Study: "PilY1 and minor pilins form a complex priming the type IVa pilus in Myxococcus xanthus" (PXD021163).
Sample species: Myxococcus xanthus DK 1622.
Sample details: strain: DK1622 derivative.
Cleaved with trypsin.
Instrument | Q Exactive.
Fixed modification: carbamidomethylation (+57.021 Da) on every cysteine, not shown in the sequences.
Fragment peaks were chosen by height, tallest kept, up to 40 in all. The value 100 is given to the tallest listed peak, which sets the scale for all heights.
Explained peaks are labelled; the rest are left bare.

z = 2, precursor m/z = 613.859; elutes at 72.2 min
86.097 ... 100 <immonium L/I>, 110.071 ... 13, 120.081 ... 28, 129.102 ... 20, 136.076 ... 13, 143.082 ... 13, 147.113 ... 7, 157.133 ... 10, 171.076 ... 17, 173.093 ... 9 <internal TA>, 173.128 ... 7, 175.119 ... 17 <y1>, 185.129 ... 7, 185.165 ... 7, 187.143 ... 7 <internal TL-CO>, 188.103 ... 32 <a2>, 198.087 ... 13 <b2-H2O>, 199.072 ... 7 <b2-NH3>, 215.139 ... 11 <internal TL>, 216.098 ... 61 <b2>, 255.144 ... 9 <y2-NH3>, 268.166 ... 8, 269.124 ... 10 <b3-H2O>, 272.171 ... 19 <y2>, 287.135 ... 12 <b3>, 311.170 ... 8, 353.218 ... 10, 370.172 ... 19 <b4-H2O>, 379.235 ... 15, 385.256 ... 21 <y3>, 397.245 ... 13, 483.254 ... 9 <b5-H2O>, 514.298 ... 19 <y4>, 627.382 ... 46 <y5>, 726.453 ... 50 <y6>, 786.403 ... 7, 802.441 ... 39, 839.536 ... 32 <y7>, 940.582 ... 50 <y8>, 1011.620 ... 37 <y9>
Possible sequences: {"NTATLVLELPR": 0.99}
Explained intensity: 71%; Source protein: Lipoprotein (MXAN_1539, Q1DC33); Residues: 163-173; Taxon: Myxococcus xanthus; Neutral mass: 1225.703 Da